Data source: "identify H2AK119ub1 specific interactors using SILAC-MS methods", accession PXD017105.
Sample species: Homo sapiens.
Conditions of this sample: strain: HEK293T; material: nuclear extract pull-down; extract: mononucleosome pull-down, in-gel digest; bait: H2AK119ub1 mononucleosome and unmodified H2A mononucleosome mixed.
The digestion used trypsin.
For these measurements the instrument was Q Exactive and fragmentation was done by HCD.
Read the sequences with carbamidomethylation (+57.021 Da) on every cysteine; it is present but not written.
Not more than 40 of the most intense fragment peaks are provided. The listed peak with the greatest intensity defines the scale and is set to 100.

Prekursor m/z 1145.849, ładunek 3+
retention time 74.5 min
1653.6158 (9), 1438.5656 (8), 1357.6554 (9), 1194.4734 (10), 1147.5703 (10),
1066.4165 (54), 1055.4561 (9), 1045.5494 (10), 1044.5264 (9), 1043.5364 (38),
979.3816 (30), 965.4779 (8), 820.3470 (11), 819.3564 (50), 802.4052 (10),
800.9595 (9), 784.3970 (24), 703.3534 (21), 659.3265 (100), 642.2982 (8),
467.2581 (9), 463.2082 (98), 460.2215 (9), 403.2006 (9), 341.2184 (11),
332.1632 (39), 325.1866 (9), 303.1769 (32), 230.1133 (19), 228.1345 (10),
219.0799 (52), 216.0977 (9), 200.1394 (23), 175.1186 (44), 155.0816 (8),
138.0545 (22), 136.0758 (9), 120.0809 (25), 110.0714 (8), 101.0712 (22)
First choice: AM[+15.9949]LAGATAVYSQFITQLTDENQSCCPVCQR
Reliability: secure, 99%
Modified residues: oxidation on M2
Chemical formula: C142H227N41O50S4
Backbone bonds with an ion: 16 of 29
Protein: DNA repair protein RAD50 (RAD50, Q92878)
Residues: 657-686
Species: Homo sapiens
Measured neutral mass: 3434.525 Da
Residues whose order the peaks leave open: A1-M2, A6-A8, S11-L17, T18-N21, P26-V27
Fragment ions: imm. Q at 101.0712 | imm. F at 120.0809 | imm. Y at 136.0758 | b2-CH4SO at 155.0816 | y1 at 175.1186 | internal SQ at 216.0977 | b2 at 219.0799 | internal TQ at 230.1133 | y2 at 303.1769 | b3 at 332.1632 | b4 at 403.2006 | b5 at 460.2215 | y3 at 463.2082 | b6-CH4SO at 467.2581 | y5-NH3 at 642.2982 | y5 at 659.3265 | b8 at 703.3534 | b9-H2O at 784.3970 | b9 at 802.4052 | y6 at 819.3564 | b10 at 965.4779 | y7 at 979.3816 | y8 at 1066.4165 | y9 at 1194.4734 | y13 at 1653.6158